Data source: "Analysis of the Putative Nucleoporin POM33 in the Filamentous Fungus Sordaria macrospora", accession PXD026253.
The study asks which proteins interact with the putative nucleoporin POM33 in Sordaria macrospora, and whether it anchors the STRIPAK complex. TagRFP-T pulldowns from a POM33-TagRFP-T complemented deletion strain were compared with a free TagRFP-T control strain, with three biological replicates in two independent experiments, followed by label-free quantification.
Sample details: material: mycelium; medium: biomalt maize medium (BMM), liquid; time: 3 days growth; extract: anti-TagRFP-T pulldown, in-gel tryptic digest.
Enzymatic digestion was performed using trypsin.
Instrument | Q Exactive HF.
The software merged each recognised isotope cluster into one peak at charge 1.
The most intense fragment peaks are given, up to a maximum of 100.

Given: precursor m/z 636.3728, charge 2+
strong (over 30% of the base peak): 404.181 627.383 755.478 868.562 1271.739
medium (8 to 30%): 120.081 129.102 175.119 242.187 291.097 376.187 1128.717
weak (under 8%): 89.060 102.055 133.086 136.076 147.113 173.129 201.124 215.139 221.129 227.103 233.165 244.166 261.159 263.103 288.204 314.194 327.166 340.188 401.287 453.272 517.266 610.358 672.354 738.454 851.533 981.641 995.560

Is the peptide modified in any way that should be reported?
Yes, it has formylation on the N-terminus.

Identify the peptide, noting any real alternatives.
(fo)-DFLLKPELLR, probability 90%

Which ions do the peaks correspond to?
Imm-E at 102.055 | Imm-F at 120.081 | y(1) at 175.119 | int. PE at 227.103 | int. FL-CO at 233.165 | int. LK at 242.187 | int. FL at 261.159 | a(2) at 263.103 | y(2) at 288.204 | b(2) at 291.097 | y(5)(2+) at 314.194 | int. PEL at 340.188 | a(3) at 376.187 | y(3) at 401.287 | b(3) at 404.181 | int. PELL at 453.272 | b(4) at 517.266 | y(5)-NH3 at 610.358 | y(5) at 627.383 | y(6)-NH3 at 738.454 | y(6) at 755.478 | y(7)-NH3 at 851.533 | y(7) at 868.562 | y(8) at 981.641 | y(9) at 1128.717 | p at 1271.739

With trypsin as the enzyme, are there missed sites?
Count: 0.

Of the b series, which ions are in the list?
b2, b3 and b4.